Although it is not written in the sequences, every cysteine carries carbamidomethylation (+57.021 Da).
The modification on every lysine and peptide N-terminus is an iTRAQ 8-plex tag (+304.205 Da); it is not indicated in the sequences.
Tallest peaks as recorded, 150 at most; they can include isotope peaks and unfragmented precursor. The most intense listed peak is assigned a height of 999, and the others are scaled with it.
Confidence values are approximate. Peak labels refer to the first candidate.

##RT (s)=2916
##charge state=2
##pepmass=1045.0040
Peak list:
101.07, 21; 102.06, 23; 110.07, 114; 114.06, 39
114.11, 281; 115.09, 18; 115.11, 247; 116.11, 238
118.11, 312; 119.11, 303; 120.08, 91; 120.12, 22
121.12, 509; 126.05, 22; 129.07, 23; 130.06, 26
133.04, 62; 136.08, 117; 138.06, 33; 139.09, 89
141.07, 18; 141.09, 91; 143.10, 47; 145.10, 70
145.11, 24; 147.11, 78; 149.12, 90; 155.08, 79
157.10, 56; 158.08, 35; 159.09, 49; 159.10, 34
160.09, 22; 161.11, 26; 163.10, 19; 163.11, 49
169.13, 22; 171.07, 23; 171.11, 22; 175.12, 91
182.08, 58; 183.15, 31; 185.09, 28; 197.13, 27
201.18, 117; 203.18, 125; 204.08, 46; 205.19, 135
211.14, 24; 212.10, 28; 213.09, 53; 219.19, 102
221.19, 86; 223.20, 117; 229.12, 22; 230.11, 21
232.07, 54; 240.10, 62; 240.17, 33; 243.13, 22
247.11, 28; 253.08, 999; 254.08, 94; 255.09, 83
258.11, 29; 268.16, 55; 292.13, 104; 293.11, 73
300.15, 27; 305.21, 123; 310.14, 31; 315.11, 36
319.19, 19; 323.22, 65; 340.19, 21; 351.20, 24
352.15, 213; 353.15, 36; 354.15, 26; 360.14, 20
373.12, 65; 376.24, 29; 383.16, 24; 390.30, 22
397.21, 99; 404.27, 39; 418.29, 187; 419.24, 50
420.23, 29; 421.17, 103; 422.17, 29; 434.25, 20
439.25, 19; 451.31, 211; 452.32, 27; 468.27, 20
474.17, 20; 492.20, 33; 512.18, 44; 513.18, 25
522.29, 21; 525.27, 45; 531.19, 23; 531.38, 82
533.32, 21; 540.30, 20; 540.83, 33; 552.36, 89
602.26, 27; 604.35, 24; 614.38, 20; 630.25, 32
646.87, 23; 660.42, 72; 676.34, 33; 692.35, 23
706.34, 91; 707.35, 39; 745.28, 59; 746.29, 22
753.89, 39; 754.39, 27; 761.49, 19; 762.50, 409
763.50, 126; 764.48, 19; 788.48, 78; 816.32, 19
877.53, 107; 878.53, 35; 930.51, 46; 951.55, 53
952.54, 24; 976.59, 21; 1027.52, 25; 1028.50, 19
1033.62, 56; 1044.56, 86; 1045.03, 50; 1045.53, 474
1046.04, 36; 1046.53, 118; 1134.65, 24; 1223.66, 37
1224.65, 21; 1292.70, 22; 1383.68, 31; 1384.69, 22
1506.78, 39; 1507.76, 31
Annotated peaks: 121.12 = reporter, 118.11 = reporter, 119.11 = reporter, 114.11 = reporter, 115.11 = reporter, 116.11 = reporter, 418.29 = b(1), 136.08 = imm(Y), 292.13 = y(2)-H2O, 421.17 = y(3)-H2O, 706.34 = y(6), 531.38 = b(2), 788.48 = b(4), 293.11 = y(2)-NH3, 660.42 = b(3), 133.04 = imm(C(cam)), 182.08 = y(1), 951.55 = b(5), 1223.66 = b(8), 1383.68 = b(9), 310.14 = y(2), 102.06 = imm(E), 120.12 = reporter, 1384.69 = b(9) M+1, 390.30 = a(1), 101.07 = imm(Q)
Leading candidate: LIEQYGSQCPGLEQY
Conf.: 90%
Modified residues: only the fixed ones
Calculated monoisotopic mass: 2088.0141 Da
Precursor mass error: -9.9 ppm
Share of listed intensity explained: 29%
Cleavages seen: 9 of 14
Species: Penaeus vannamei
Precursor neutral mass: 2087.993 Da

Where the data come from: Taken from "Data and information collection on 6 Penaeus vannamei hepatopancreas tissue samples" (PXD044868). Sample from Penaeus vannamei. Recorded for this sample: material: hepatopancreas; treatment: white spot syndrome virus infection; time: 12 h post infection. Digested with trypsin. Instrument | Q Exactive HF.